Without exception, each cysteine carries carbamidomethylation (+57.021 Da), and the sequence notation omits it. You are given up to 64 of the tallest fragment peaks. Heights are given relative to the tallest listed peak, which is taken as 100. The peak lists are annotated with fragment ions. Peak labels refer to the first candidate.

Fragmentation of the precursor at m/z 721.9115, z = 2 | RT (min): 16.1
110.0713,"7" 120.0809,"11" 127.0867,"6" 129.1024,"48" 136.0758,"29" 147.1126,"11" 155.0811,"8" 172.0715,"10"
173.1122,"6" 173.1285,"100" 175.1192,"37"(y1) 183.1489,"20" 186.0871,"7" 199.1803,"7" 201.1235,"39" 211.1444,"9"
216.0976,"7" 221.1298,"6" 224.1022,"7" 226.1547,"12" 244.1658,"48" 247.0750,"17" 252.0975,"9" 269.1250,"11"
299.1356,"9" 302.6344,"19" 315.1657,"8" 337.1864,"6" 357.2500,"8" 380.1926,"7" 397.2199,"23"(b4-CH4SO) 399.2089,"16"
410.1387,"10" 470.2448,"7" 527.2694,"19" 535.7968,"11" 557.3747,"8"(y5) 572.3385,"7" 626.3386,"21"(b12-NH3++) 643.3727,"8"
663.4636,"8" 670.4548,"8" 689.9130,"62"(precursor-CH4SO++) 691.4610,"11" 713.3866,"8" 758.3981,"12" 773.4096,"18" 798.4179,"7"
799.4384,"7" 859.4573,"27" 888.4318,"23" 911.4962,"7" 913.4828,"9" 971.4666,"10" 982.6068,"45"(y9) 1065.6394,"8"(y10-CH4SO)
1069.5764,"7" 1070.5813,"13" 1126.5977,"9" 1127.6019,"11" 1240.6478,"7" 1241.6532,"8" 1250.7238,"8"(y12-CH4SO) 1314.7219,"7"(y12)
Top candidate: KGQM[Oxidation]PSQIGVLLR
How sure: fairly high
Modifications: oxidation on M4; Formula: C62H111N19O18S; Theoretical neutral mass: 1441.8075 Da; Precursor mass error: +0.6 ppm; Explained intensity: 22%; Cleavages seen: 4 of 12; Neutral mass: 1441.808 Da; Order not fixed by the main ion series: G2-M4, P5-I8, G9-L12
Probable co-eluting peptide: MDYM[Oxidation]DFVQSHR, charge 2, m/z 722.80; its peaks: 247.0750 = b2, 399.2089 = y3, 410.1387 = b3, 527.2694 = y4, 773.4096 = y6, 888.4318 = y7

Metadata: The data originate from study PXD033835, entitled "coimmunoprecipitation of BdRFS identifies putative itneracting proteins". The sample was sourced from Brachypodium distachyon. The proteins had been digested by trypsin. Acquisition details: instrument Q Exactive HF, fragmentation HCD.